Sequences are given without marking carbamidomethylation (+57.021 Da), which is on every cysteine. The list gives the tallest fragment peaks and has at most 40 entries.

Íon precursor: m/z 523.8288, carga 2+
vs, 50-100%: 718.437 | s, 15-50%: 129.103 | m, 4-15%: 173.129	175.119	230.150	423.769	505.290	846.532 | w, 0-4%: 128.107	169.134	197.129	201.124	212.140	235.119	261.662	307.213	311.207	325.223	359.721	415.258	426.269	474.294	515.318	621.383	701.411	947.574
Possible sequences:
  VTKPVPHLR [confident, 99%]
Molecular formula: C48H83N15O11; Calculated monoisotopic mass: 1045.6396 Da; Error: +3.2 ppm; Intensity explained: 79%; Protein: Cyclin-dependent kinase 2 (CDK2, P24941); Residues: 289-297; Precursor neutral mass: 1045.643 Da; Residues the ladder does not order: P6-L8
Assigned peaks: internal PV-CO 169.13, a2 173.13, y1 175.12, internal PV 197.13, b2 201.12, internal TK-H2O 212.14, internal TK 230.15, internal PH 235.12, y4(2+) 261.66, b3-H2O 311.21, internal KPV 325.22, y6(2+) 359.72, y7-NH3(2+) 415.26, y7(2+) 423.77, b4 426.27, y8(2+) 474.29, y4-NH3 505.29, parent-NH3(2+) 515.32, y5 621.38, y6-NH3 701.41, y6 718.44, y7 846.53, y8 947.57

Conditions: Sample from Homo sapiens. Method used for fragmentation: HCD.